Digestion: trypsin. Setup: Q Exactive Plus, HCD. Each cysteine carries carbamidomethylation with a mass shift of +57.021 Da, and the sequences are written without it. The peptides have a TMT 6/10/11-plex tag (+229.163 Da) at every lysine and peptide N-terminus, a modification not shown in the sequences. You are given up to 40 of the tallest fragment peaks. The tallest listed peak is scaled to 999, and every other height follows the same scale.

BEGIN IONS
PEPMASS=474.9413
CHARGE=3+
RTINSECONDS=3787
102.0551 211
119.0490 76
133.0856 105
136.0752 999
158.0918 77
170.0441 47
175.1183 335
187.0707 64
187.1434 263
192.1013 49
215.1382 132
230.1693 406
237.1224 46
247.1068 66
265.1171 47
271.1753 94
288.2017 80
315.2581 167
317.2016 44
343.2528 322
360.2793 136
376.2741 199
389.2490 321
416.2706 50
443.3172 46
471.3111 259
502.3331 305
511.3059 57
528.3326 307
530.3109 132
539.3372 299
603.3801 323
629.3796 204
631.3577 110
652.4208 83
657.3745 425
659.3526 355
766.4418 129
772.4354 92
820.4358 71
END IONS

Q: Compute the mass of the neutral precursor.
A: Mass (neutral) 1421.802 Da, computed as (m/z − 1.00728) × 3.

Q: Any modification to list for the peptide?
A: No, none.

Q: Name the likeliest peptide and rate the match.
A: IQGEYTLTLR [99%]

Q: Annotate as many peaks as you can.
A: {"175.1183": "y1 +R", "288.2017": "y2 +L", "389.2490": "y3 +T", "502.3331": "y4 +L", "603.3801": "y5 +T", "766.4418": "y6 +Y", "343.2528": "b1 +I", "471.3111": "b2 +Q", "528.3326": "b3 +G", "657.3745": "b4 +E", "820.4358": "b5 +Y", "158.0918": "y1-NH3", "271.1753": "y2-NH3", "511.3059": "b3-NH3", "315.2581": "a1", "443.3172": "a2", "629.3796": "a4", "187.0707": "int. GE", "187.1434": "int. TL-CO", "215.1382": "int. TL", "237.1224": "int. YT-CO", "247.1068": "int. YT-H2O", "265.1171": "int. YT", "102.0551": "imm. E", "136.0752": "imm. Y", "230.1693": "intact tag"}

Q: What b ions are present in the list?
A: b1, b2, b3, b4 and b5.

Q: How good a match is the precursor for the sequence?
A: Error in ppm: -4.2 (calculated m/z 474.9433).

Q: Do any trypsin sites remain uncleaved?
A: Count: 0.

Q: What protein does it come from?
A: Phosphatidylinositol 3-kinase regulatory subunit beta (Pik3r2, O08908), residues 355 to 364.